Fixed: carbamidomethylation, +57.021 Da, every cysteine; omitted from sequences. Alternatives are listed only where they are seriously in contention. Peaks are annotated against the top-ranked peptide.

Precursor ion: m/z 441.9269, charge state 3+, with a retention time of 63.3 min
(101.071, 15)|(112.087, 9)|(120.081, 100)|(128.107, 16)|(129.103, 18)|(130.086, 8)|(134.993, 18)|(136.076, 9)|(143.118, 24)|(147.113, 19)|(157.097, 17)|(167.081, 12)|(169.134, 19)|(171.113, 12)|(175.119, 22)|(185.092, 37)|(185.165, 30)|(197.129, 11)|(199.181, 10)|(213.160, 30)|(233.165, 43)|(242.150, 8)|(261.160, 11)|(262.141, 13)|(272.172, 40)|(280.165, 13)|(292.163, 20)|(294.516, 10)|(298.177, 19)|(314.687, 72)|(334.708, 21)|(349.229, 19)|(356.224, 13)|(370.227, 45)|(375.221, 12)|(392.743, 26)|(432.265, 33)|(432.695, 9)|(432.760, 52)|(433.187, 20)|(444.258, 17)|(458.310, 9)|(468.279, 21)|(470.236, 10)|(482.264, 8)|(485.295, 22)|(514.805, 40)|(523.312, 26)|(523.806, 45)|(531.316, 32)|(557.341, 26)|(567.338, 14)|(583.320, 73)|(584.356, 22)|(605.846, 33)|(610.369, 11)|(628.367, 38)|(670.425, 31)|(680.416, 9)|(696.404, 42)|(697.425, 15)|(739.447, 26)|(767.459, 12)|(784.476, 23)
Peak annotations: y1+ +K at 147.11; y2+ +D at 262.14; y3+ +I at 375.22; y5+ +GV at 531.32; y6+ +P at 628.37; y6++ at 314.69; y11++ at 605.85; b5+ at 583.32; b5++ at 292.16; b6+ +L at 696.40; y1-H2O+ at 129.10; y1-NH3+ at 130.09; b2-H2O+ at 197.13; b10-NH3++ at 523.31; int. TRPD at 470.24; int. PGVID at 482.26; imm. R-NH3 at 112.09
Possible peptides: {"ITRPDLPGVIDK": "confident, 99%"}
Molecular formula: C59H102N16O18; Calculated mass: 1322.7558 Da; Explained intensity: 29%; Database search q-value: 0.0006; Protein's organism: Pristionchus pacificus

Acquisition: The study covers Caenorhabditis briggsae and Pristionchus pacificus. Sample conditions: material: whole animals (gravid adults); genotype: wild type; treatment: IgG control (rabbit IgG); time: adult; extract: immunoprecipitation. Protease used: trypsin. For these measurements the instrument was Q Exactive Plus and fragmentation was done by HCD.